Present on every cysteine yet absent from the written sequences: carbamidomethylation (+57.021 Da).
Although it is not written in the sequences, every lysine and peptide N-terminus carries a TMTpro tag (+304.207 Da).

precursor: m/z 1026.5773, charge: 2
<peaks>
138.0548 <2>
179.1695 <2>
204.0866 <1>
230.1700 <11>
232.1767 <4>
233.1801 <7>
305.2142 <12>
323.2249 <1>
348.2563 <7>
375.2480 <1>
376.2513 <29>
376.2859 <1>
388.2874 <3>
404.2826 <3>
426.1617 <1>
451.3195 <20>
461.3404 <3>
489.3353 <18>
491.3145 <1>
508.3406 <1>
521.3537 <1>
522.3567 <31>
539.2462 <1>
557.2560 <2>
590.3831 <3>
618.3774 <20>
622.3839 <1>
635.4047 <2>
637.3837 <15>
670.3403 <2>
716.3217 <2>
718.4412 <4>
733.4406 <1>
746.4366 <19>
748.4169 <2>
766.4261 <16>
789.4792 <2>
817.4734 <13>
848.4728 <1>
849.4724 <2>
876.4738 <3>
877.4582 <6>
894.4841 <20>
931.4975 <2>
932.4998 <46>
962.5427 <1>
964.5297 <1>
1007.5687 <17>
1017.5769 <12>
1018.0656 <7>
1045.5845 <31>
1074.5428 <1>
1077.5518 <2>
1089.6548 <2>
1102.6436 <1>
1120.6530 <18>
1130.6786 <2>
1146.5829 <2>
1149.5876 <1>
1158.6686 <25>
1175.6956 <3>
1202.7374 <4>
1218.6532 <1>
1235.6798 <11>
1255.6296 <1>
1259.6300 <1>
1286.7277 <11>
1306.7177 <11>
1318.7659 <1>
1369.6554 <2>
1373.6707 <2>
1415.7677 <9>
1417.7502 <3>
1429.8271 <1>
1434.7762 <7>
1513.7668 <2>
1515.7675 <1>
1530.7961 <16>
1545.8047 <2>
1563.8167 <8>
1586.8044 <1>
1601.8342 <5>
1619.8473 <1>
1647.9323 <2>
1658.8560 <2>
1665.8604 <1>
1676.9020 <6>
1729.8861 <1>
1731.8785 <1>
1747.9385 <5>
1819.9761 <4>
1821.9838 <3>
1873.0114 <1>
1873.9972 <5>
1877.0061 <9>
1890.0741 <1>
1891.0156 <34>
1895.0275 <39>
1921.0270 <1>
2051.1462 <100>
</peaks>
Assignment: AIEQADLLQEDAK
Estimated probability: 99%
Chemical formula: C77[13C]14H152N18[15N]4O30
Precursor mass error: +0.2 ppm
Cleavages seen: 12 of 12
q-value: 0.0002
Protein match: AP complex subunit sigma (Ap1s2, A0A8I5ZVG9)
Residues: 133-145
Observed mass: 2051.140 Da
Peak assignments:
932.4998 → b6
1045.5845 → b7
522.3567 → y2
376.2513 → b1
1158.6686 → b8
451.3195 → y1
618.3774 → b3
894.4841 → y5
746.4366 → b4
489.3353 → b2
1120.6530 → y7
1007.5687 → y6
1530.7961 → b11
766.4261 → y4
637.3837 → y3
817.4734 → b5
1017.5769 → p-H2O++
305.2142 → whole tag
1235.6798 → y8
1286.7277 → b9
1306.7177 → y9
1415.7677 → b10
1563.8167 → y11
1018.0656 → p-NH3++
1434.7762 → y10
348.2563 → a1
877.4582 → y5-NH3
1676.9020 → y12
1601.8342 → b12
718.4412 → a4
461.3404 → a2
590.3831 → a3
1417.7502 → y10-NH3
876.4738 → y5-H2O
1545.8047 → y11-H2O
748.4169 → y4-H2O
1513.7668 → b11-NH3
789.4792 → a5
1130.6786 → a8
1218.6532 → y8-NH3
1102.6436 → y7-H2O

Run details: The sample derives from Rattus norvegicus. Conditions of this sample: material: hippocampus; time: aged (70 weeks old at start); tmt mix: ethanol gavage and water gavage rats; fraction: 16. Proteins were proteolysed with trypsin. Note that the instrument was Q Exactive HF.